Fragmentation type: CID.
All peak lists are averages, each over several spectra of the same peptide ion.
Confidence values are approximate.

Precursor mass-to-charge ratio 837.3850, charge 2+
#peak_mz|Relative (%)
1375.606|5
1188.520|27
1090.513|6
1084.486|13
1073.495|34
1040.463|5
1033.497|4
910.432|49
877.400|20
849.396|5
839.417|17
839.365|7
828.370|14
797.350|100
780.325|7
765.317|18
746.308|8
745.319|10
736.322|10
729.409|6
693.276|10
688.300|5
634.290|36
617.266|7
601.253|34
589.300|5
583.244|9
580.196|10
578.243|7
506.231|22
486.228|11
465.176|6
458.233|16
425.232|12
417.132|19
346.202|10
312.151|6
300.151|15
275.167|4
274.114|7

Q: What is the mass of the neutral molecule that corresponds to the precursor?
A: A neutral mass of 1672.755 Da follows from (m/z − 1.00728) × 2.

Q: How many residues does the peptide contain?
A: Residues: 13.

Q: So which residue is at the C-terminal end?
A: K (lysine).

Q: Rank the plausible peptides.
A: LADWDYIYQC[Carbamidomethyl]AQK - 0.99

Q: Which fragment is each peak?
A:
y2: 275.167
b3: 300.151
y3: 346.202
internal DWD: 417.132
a4: 458.233
internal WDY: 465.176
b4: 486.228
y4: 506.231
internal DWDY: 580.196
b5-H2O: 583.244
b5: 601.253
y5-NH3: 617.266
y5: 634.290
y11++: 745.319
b6-H2O: 746.308
y6-NH3: 780.325
y6: 797.350
prec-H2O++: 828.370
a7: 849.396
b7: 877.400
y7: 910.432
b8: 1040.463
y8: 1073.495
y9: 1188.520

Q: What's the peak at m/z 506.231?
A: m/z 506.231, ion y4, the last 4 residues (CAQK), charge 1+.

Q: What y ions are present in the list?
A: y2, y3, y4, y5, y6, y7, y8, y9 and y11.